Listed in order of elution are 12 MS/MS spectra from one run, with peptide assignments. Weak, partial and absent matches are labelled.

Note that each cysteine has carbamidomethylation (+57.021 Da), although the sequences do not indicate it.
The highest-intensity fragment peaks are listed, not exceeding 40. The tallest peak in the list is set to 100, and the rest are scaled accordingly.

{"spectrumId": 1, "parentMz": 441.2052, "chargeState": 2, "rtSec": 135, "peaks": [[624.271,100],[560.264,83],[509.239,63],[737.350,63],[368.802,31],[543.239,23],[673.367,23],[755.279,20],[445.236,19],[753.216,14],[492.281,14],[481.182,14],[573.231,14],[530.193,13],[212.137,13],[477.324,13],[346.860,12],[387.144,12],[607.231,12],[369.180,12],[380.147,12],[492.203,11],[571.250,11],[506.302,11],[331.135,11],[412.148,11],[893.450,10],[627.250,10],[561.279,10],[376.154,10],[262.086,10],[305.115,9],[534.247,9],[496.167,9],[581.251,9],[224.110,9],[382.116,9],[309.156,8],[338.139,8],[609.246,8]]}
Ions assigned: 624.27 y5; 560.26 y5-CH4SO; 509.24 y4; 737.35 y6; 607.23 y5-NH3; 369.18 y6²⁺; 492.20 y4-NH3; 376.15 LDM[Oxidation] internal
Interpretation: GSLDM[Oxidation]NTK
How sure: 0.90
Monoisotopic mass: 880.3960 Da; Backbone bonds with an ion: 3 of 7; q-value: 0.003; Taxon: Flavobacterium johnsoniae; Residues whose order the peaks leave open: G1-S2, M5-K8

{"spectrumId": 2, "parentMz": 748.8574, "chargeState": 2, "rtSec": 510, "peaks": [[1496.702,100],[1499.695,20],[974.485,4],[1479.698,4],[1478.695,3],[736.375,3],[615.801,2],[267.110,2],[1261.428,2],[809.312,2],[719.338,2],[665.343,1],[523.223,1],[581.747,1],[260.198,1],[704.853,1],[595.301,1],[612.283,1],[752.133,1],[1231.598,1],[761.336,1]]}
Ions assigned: 1496.70 p; 974.49 y9; 736.38 y7; 615.80 y12²⁺; 267.11 b2; 719.34 y7-NH3; 665.34 y6; 523.22 b5; 761.34 b7
Interpretation: HEQGATHAAQGYAR
How sure: 0.90
Monoisotopic mass: 1495.6916 Da; Backbone bonds with an ion: 4 of 13; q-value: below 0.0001; Residues whose order the peaks leave open: H1-E2, Q3-A5, T6-H7, A9-R14

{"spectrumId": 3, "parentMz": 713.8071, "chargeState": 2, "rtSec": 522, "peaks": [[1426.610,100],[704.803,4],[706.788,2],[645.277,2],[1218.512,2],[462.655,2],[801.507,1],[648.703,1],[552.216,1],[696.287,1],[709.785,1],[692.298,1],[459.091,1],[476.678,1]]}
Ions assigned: 1426.61 p; 704.80 p-H2O²⁺; 645.28 y12²⁺; 1218.51 y11; 552.22 b6
Interpretation: HAGNGDEHTGEFR
How sure: 0.90
Monoisotopic mass: 1425.6022 Da; Backbone bonds with an ion: 3 of 12; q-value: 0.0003; Residues whose order the peaks leave open: G3-D6, E7-R13

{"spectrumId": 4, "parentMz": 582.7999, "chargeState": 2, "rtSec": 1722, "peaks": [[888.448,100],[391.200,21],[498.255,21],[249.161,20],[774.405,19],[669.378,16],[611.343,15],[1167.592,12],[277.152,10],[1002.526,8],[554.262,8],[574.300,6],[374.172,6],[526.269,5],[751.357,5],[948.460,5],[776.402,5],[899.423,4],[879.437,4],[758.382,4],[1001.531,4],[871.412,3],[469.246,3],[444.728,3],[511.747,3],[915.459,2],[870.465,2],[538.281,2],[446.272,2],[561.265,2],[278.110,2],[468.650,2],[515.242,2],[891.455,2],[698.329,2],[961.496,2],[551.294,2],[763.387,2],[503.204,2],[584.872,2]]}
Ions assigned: 888.45 y7; 391.20 b3; 498.26 y4; 249.16 a2; 774.41 y6; 611.34 y5; 277.15 b2; 554.26 b4; 374.17 b3-NH3; 526.27 a4; 899.42 b7-H2O; 1001.53 y8; 444.73 y7²⁺
Interpretation: YINYIYSTK
How sure: 0.99
Monoisotopic mass: 1163.5863 Da; Backbone bonds with an ion: 5 of 8; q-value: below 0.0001; Taxon: Flavobacterium johnsoniae; Residues whose order the peaks leave open: Y6-K9

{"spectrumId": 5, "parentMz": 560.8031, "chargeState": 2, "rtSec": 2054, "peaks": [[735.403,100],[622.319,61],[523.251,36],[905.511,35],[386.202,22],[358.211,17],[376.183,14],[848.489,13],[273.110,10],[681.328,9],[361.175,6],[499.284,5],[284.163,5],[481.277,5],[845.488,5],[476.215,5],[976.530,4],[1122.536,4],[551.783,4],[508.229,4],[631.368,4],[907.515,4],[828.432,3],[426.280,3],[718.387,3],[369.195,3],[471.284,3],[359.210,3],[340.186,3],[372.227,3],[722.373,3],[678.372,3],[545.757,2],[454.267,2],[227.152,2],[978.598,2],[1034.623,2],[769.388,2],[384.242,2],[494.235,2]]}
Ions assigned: 735.40 y6; 622.32 y5; 523.25 y4; 905.51 y8; 386.20 b5; 358.21 a5; 376.18 y3; 848.49 y7; 499.28 b6; 481.28 b6-H2O; 476.22 VFND internal; 718.39 y6-NH3
Interpretation: SGAGIIVFNDK
How sure: 0.99
Monoisotopic mass: 1119.5924 Da; Backbone bonds with an ion: 6 of 10; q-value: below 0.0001; Residues whose order the peaks leave open: S1-A3, N9-K11

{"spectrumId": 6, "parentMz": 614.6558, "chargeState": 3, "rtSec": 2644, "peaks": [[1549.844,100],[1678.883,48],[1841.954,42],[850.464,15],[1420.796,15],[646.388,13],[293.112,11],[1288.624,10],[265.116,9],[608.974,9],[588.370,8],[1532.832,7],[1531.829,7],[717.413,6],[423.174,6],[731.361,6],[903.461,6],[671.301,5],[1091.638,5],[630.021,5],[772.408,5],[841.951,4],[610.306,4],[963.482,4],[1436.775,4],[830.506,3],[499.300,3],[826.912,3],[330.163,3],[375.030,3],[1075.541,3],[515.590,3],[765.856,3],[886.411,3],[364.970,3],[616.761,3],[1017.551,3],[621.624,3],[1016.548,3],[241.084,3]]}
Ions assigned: 1549.84 y13; 1678.88 y14; 1841.95 p; 850.46 y7; 1420.80 y12; 646.39 y11²⁺; 293.11 b2; 265.12 a2; 608.97 p-NH3³⁺; 588.37 y5; 1532.83 y13-NH3; 1531.83 y13-H2O; 1091.64 y9; 330.16 ETV internal
Interpretation: YEEETVLKDFSLQIK
How sure: 0.99
Monoisotopic mass: 1840.9458 Da; Backbone bonds with an ion: 7 of 14; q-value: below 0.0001; Taxon: Flavobacterium johnsoniae; Residues whose order the peaks leave open: T5-V6, L7-K8, D9-F10, S11-K15

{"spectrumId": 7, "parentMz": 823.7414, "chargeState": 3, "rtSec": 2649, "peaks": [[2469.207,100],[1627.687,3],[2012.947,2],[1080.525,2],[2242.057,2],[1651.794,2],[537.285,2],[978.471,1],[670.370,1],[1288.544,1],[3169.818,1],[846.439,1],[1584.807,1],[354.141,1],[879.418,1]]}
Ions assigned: 2469.21 p; 2012.95 b18; 1080.53 b19²⁺; 2242.06 y19; 670.37 y12²⁺
Interpretation: KVQDWNDDEIGAIRDAVSFYK
How sure: 0.60

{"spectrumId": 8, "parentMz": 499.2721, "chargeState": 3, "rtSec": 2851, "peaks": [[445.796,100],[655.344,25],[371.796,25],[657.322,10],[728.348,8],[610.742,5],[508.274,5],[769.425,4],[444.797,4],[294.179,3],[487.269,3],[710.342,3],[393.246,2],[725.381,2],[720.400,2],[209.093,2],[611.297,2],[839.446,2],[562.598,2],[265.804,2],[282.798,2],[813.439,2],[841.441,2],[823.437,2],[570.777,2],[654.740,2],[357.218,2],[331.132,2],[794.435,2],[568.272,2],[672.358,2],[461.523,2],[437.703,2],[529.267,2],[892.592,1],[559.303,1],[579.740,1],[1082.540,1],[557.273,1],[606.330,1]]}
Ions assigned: 655.34 y5; 657.32 b7; 728.35 b8; 508.27 y4; 294.18 y2; 710.34 b8-H2O; 393.25 y3; 839.45 y7; 813.44 a9; 841.44 b9; 823.44 b9-H2O; 1082.54 y10
Interpretation: GLDKGADALFDVFK
How sure: 0.90
Monoisotopic mass: 1494.7718 Da; Backbone bonds with an ion: 7 of 13; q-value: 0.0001; Taxon: Flavobacterium johnsoniae; Residues whose order the peaks leave open: G1-K4, G5-D7, F13-K14

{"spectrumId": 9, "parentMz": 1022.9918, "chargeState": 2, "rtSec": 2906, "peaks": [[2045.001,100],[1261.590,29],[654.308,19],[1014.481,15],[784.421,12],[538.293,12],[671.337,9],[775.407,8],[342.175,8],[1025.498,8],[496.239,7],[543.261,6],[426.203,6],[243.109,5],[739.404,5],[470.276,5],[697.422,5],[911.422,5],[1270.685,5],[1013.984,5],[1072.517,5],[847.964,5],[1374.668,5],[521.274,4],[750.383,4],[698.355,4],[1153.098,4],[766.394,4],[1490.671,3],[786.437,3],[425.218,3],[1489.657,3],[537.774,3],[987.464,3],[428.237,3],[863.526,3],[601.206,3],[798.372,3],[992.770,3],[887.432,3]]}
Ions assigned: 2045.00 p; 1261.59 y11; 654.31 b6-NH3; 1014.48 p-NH3²⁺; 784.42 b7; 538.29 b5-H2O; 671.34 b6; 342.18 b3; 496.24 y4; 426.20 b4-NH3; 243.11 b2; 1013.98 p-H2O²⁺; 1374.67 y12; 1490.67 y13 M+1; 425.22 b4-H2O; 1489.66 y13
Interpretation: QNVTIDLPASSFEFYDAK
How sure: 0.90
Monoisotopic mass: 2043.9789 Da; Backbone bonds with an ion: 6 of 17; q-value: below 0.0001; Taxon: Flavobacterium johnsoniae; Residues whose order the peaks leave open: Q1-N2, T4-I5, P8-F14, Y15-K18

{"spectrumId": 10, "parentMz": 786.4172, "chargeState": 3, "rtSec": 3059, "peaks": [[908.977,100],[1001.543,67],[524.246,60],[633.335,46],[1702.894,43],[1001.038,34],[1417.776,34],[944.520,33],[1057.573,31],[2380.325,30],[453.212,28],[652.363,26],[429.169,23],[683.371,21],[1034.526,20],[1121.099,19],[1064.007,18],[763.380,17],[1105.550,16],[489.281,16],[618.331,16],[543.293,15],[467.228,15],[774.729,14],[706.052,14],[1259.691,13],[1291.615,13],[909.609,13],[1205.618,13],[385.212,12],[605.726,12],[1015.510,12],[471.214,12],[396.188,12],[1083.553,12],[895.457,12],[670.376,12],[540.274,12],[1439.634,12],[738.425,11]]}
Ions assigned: 1001.54 y20²⁺ M+1; 524.25 b5-H2O; 633.34 y6; 1702.89 y17; 1001.04 y20²⁺; 1417.78 y14; 1057.57 y21²⁺; 453.21 b4-H2O; 489.28 y4; 1205.62 y12; 385.21 DAVV internal; 1015.51 y10-H2O; 471.21 b4; 1083.55 b22-NH3²⁺
Interpretation: ENINALDAVVITAGTLESGDKAR
How sure: 0.90
Monoisotopic mass: 2356.2234 Da; Backbone bonds with an ion: 8 of 22; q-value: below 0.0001; Taxon: Flavobacterium johnsoniae; Residues whose order the peaks leave open: E1-N2, A5-L6, D7-V9, V10-I11, T12-E17, S18-G19, D20-R23

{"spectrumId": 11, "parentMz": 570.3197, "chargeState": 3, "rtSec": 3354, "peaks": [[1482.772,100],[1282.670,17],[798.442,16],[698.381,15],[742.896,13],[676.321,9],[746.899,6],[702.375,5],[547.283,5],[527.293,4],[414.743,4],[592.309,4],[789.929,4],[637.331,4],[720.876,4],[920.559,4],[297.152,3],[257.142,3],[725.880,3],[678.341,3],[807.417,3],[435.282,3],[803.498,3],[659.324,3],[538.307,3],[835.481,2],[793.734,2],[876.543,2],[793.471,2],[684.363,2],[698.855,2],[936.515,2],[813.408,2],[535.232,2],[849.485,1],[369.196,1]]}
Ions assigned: 1482.77 y14; 798.44 y15²⁺; 698.38 y13²⁺; 789.93 y15-NH3²⁺; 920.56 b9
Interpretation: LISAALLTHNGKIDDK
How sure: 0.85
Monoisotopic mass: 1707.9519 Da; Backbone bonds with an ion: 4 of 15; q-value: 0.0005; Taxon: Flavobacterium johnsoniae; Residues whose order the peaks leave open: A4-H9, N10-K16

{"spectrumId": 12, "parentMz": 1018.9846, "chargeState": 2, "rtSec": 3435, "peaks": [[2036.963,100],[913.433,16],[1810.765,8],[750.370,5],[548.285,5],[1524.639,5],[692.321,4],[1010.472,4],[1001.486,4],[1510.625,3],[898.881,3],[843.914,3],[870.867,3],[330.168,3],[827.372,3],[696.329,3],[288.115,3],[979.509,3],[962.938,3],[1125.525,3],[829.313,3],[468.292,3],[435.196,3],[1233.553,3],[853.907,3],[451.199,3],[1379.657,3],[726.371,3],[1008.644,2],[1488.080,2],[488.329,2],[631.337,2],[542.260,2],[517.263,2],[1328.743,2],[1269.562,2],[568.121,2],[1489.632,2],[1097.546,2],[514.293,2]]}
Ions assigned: 2036.96 p; 913.43 y7; 1810.77 y16; 750.37 y6; 548.29 y4; 1010.47 p-NH3²⁺; 435.20 y3; 1269.56 b12-H2O; 514.29 b5
Interpretation: LLASESGFDGFYMALMER
How sure: 0.90
Monoisotopic mass: 2035.9383 Da; Backbone bonds with an ion: 6 of 17; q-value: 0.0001; Taxon: Flavobacterium johnsoniae; Residues whose order the peaks leave open: A3-E5, S6-F11, M13-A14, M16-R18

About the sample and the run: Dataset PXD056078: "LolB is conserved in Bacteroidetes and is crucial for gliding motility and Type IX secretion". The sample originates from Flavobacterium johnsoniae. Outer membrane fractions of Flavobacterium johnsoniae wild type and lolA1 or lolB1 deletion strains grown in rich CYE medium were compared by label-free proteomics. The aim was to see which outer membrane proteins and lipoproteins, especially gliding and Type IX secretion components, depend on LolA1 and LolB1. Enzyme used for proteolysis: trypsin. Note that the instrument was timsTOF Pro.